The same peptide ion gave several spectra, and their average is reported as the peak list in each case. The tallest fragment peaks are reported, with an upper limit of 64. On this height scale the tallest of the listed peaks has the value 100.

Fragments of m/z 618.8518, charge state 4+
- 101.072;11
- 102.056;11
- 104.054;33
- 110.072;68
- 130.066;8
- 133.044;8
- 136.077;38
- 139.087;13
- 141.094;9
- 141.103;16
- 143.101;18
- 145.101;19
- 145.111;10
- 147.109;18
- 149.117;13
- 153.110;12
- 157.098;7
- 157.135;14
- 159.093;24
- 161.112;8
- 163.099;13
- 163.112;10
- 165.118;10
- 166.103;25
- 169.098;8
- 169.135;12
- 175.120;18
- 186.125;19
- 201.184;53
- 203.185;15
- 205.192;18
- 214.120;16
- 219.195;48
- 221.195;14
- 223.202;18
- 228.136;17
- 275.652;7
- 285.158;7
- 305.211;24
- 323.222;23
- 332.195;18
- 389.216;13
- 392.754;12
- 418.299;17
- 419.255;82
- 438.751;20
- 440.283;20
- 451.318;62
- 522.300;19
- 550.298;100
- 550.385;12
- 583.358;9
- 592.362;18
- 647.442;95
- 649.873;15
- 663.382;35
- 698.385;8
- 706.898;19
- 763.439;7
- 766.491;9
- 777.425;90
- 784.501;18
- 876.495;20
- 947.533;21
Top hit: [iTRAQ8plex]-NMINVALNN[Deamidated]GTLQHPVK[iTRAQ8plex] 0.95
Elemental formula: C94[13C]14H182N30[15N]2O31S
Organism: Escherichia coli
Order taken from the database: G10-Q13
Matched peaks: 451.318 [y1], 550.385 [y2], 647.442 [y3], 784.501 [y4], 392.754 [y4^2], 592.362 [y8^2], 649.873 [y9^2], 706.898 [y10^2], 763.439 [y11^2], 419.255 [b1], 550.298 [b2], 663.382 [b3], 777.425 [b4], 876.495 [b5], 947.533 [b6], 766.491 [y4-18], 583.358 [y8-18^2], 698.385 [y10-17^2], 522.300 [a2], 186.125 [internal NV-28], 214.120 [internal NV], 228.136 [internal IN], 285.158 [internal NVA], 101.072 [imm Q], 104.054 [imm M], 110.072 [imm H], 305.211 [tag ion]

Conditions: Material from Escherichia coli was analysed. Fragmentation: HCD.